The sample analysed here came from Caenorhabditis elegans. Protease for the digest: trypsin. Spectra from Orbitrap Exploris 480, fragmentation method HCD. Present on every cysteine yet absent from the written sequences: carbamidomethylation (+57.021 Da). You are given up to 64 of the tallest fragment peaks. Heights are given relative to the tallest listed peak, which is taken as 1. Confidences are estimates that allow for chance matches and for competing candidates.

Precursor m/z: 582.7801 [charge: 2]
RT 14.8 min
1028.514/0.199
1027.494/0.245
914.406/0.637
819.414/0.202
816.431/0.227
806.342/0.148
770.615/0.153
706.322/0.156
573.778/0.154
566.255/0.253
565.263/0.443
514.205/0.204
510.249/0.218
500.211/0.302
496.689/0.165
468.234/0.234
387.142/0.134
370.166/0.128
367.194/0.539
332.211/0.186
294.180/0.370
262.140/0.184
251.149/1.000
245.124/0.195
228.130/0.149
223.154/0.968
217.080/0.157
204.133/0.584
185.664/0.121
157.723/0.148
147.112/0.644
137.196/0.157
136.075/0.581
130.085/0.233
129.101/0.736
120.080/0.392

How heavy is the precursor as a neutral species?
That works out to 1163.546 Da: (m/z − 1.00728) × 2.

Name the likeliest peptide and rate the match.
- HLSESTSEFK (confidence 0.99)

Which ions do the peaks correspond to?
120.080: F immonium, 129.101: y1-H2O, 130.085: y1-NH3, 147.112: y1, 217.080: int(SE), 223.154: a2, 251.149: b2, 294.180: y2, 510.249: y4, 573.778: parent-H2O 2+, 914.406: y8, 1027.494: y9

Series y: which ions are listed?
y1, y2, y4, y8 and y9.

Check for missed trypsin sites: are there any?
No missed cleavages.

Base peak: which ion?
For m/z 251.149, the assignment is b2: the first 2 residues (HL), charge 1+.

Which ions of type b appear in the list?
b2.